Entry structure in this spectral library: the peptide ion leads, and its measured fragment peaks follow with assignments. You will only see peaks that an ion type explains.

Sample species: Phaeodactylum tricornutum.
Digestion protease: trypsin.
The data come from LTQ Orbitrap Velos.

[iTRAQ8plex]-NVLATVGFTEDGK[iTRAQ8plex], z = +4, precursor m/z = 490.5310
102.055|253 [imm E]
305.210|272 [whole tag]
419.254|630 [b1+]
451.316|904 [y1+]
508.336|686 [y2+]
518.321|1000 [b2+]
520.264|95 [y7-H2O++]
605.347|73 [y3-H2O+]
623.365|593 [y3+]
631.404|227 [b3+]
702.442|132 [b4+]
734.393|71 [y4-H2O+]
752.404|160 [y4+]
785.480|157 [b5-H2O+]
803.487|147 [b5+]
853.450|101 [y5+]
959.582|206 [b7+]
1057.541|88 [y7+]
Posterior probability: 99%

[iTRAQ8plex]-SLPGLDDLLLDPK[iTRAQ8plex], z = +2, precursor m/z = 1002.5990
155.081|40 [internal PG]
268.166|37 [internal LPG]
305.209|121 [whole tag]
344.144|38 [internal LDD]
364.246|45 [a1+]
383.192|131 [internal PGLD]
392.241|523 [b1+]
451.315|177 [y1+]
477.330|179 [a2+]
487.315|145 [b2-H2O+]
498.219|174 [internal PGLDD]
505.325|306 [b2+]
530.359|29 [y2-H2O+]
548.367|1000 [y2+]
659.402|55 [b4+]
663.393|33 [y3+]
887.514|51 [b6+]
1087.627|29 [a8+]
1115.623|67 [b8+]
1228.708|43 [b9+]
1456.809|32 [b11+]
Posterior probability: 99%

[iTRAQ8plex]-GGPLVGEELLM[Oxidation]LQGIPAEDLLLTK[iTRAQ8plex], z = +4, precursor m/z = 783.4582
102.055|79 [imm E]
259.093|79 [internal EE]
298.139|84 [internal PAE]
299.172|90 [internal LQG]
305.209|184 [whole tag]
389.185|55 [internal M[Oxidation]LQ]
413.166|642 [internal PAED]
451.315|699 [y1+]
526.251|169 [internal PAEDL]
552.363|1000 [y2+]
629.392|139 [b4+]
639.334|51 [internal PAEDLL]
643.382|96 [y9-H2O++]
652.392|203 [y9++]
665.446|668 [y3+]
728.459|286 [b5+]
778.533|178 [y4+]
785.474|51 [b6+]
914.511|155 [b7+]
931.512|66 [y14++]
1043.565|263 [b8+]
1156.641|284 [b9+]
1269.726|220 [b10+]
1303.773|168 [y9+]
1416.758|87 [b11+]
1529.832|53 [b12+]
1827.977|71 [b15+]
Posterior probability: 99%

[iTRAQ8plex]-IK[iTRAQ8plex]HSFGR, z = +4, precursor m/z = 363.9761
110.071|595 [imm H]
175.119|55 [y1+]
215.114|28 [y2-NH3+]
232.140|49 [y2+]
293.148|79 [y5-H2O++]
302.153|296 [y5++]
329.887|137 [b3+++]
345.870|106 [y6+++]
358.899|82 [b4+++]
359.473|540 [precursor-H2O++++]
359.724|337 [precursor-NH3++++]
379.208|191 [y3+]
390.296|39 [a1+]
418.292|240 [b1+]
425.798|1000 [b2++]
448.231|27 [y4-H2O+]
466.240|708 [y4+]
494.326|22 [b3++]
518.302|153 [y6++]
585.290|20 [y5-H2O+]
603.299|222 [y5+]
Posterior probability: 99%

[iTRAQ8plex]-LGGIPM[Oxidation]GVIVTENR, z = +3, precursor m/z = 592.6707
175.119|73 [y1+]
185.165|45 [internal VI-CO]
213.161|27 [internal VI]
217.101|27 [internal PM[Oxidation]-CO]
245.095|302 [internal PM[Oxidation]]
272.134|28 [y2-NH3+]
289.161|130 [y2+]
302.117|269 [internal PM[Oxidation]G]
304.131|41 [internal M[Oxidation]GV]
305.210|81 [whole tag]
401.183|136 [y3-NH3+]
418.207|43 [y3+]
418.293|182 [b1+]
475.315|85 [b2+]
502.228|26 [y4-NH3+]
504.340|28 [a3+]
514.272|41 [internal PM[Oxidation]GVI]
519.251|272 [y4+]
532.336|775 [b3+]
534.295|122 [y10-CH4SO++]
566.294|347 [y10++]
617.424|396 [a4+]
618.320|466 [y5+]
645.420|1000 [b4+]
731.403|742 [y6+]
830.469|78 [y7+]
887.495|505 [y8+]
946.530|128 [b7+]
970.531|101 [y9-CH4SO+]
1034.531|83 [y9+]
1045.604|46 [b8+]
1067.583|123 [y10-CH4SO+]
1131.580|62 [y10+]
Posterior probability: 99%